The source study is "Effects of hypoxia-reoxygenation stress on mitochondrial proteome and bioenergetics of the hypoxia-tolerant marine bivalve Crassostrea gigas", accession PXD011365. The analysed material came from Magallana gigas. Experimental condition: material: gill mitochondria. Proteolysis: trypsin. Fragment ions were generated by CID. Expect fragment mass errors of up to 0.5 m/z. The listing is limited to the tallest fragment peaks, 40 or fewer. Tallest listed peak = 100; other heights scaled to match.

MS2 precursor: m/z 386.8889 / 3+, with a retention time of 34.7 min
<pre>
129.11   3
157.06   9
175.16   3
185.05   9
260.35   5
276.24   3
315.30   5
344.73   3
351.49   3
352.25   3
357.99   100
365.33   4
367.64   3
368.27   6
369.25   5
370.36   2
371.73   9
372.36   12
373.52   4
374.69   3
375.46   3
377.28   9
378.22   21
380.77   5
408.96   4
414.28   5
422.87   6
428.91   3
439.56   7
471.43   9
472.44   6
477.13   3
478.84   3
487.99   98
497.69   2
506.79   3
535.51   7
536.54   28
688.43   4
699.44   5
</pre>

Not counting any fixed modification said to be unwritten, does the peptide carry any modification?
No, none to report.

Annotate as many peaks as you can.
y3+ 315.30
y4+ 372.36
y7+ 699.44
y9++ 487.99
y10++ 536.54
y10+++ 357.99
b2+ 185.05
b6+ 688.43
b6++ 344.73
b8++ 422.87
b10++ 506.79
y1-H2O+ 129.11
a2+ 157.06
y5+ or b9++ 471.43
y4+ iso1 373.52

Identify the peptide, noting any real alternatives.
1. SPFKVEVGPAK (very high)

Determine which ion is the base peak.
m/z 357.99 represents y10+++, namely the last 10 residues (PFKVEVGPAK), charge 3+.

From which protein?
Filamin-C (CGI_10003521, K1PW06), residues 632 to 642; the same sequence is also encoded elsewhere (other genes: 3).